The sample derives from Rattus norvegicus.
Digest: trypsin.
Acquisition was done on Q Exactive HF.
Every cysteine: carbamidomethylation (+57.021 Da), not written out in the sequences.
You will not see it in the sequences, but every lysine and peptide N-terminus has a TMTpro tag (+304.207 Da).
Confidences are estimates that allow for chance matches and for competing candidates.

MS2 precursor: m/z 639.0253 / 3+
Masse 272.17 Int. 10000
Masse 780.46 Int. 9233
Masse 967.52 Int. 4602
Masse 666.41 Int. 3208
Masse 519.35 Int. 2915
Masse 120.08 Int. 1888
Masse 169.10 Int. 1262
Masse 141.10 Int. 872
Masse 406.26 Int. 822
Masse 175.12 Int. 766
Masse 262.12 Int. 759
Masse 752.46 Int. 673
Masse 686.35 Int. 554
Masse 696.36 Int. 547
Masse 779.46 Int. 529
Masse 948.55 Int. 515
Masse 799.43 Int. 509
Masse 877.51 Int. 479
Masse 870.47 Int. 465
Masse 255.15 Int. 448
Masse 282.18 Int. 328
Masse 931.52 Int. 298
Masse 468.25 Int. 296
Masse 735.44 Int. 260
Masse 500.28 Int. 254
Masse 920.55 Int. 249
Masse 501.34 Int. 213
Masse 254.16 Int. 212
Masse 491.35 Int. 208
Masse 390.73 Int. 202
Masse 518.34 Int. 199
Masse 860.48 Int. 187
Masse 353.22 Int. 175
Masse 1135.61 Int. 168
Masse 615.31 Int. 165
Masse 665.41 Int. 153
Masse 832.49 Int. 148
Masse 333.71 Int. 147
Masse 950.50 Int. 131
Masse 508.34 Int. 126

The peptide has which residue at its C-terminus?
Arginine (R).

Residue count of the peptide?
A total of 15 residues.

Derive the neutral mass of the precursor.
It comes to 1914.054 Da, via (m/z − 1.00728) × 3.

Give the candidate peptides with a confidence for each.
TLFNPAPAIADLDPR
Confidence: 99%

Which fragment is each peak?
120.08 is imm(F); 141.10 is internal PA-CO; 169.10 is internal PA; 175.12 is y1; 254.16 is y2-H2O; 255.15 is y2-NH3; 262.12 is internal FN; 272.17 is y2; 282.18 is internal PAI; 353.22 is internal APAI; 406.26 is b1; 468.25 is internal PAIAD; 491.35 is a2; 500.28 is y4; 501.34 is b2-H2O; 519.35 is b2; 615.31 is y5; 666.41 is b3; 686.35 is y6; 752.46 is a4; 780.46 is b4; 799.43 is y7; 860.48 is b5-NH3; 870.47 is y8; 877.51 is b5; 920.55 is a6; 931.52 is b6-NH3; 948.55 is b6; 950.50 is y9-NH3; 967.52 is y9; 1135.61 is y11

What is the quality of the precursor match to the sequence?
That is an error of +0.3 ppm, since the calculated m/z is 639.0251.

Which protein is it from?
Ribokinase (Rbks, A6HA35), residues 175 to 189.

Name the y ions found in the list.
y1, y2, y4, y5, y6, y7, y8, y9 and y11.